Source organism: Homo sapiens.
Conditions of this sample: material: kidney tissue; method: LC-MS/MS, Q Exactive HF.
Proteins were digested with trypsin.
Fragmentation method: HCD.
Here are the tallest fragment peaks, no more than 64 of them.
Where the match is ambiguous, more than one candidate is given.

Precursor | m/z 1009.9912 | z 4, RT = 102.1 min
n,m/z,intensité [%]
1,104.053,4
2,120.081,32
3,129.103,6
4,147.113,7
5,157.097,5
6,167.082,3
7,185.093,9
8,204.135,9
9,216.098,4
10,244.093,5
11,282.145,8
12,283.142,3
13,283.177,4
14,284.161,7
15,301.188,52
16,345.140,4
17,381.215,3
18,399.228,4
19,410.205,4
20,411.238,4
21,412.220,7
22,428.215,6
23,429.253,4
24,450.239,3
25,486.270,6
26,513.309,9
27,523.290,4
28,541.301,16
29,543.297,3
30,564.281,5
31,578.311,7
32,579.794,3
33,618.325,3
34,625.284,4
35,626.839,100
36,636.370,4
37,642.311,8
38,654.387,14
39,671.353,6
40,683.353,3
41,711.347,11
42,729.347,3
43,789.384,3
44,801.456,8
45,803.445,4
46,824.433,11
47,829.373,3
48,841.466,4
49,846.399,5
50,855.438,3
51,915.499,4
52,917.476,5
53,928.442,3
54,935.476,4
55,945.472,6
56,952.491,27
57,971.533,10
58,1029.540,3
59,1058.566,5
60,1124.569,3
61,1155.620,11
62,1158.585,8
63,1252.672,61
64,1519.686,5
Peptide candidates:
- SPVSGILFNNEMDDFSSPSITNEFGVPPSPANFIQPGK (99%)
Mods: none
Calculated monoisotopic mass: 4035.9200 Da
Protein: Glutathione hydrolase 1 proenzyme (GGT1, P19440)
Residues: 410-447
Taxon: Homo sapiens
Labelled peaks:
  104.05 Imm-M
  120.08 Imm-F
  129.10 y1-H2O
  147.11 y1
  157.10 a2
  167.08 b2-H2O
  185.09 b2
  204.14 y2
  216.10 internal TN
  244.09 internal NE
  282.15 internal PPS
  283.14 internal PAN
  283.18 y3-H2O
  284.16 b3
  301.19 y3
  345.14 internal TNE
  381.22 internal VPPS
  399.23 internal PSIT
  410.21 b5-H2O
  411.24 y4-H2O
  412.22 y4-NH3
  428.22 b5
  450.24 internal PPSPA
  486.27 y9^2
  523.29 b6-H2O
  541.30 b6
  543.30 internal PANFI
  564.28 internal PPSPAN
  578.31 y11^2
  618.33 y12-NH3^2
  626.84 y12^2
  636.37 b7-H2O
  642.31 internal PSITNE
  654.39 b7
  671.35 internal PANFIQ
  801.46 b8
  803.45 y7
  915.50 b9
  971.53 y9
  1029.54 b10
  1058.57 y10
  1155.62 y11
  1158.59 b11
  1252.67 y12
  1519.69 b14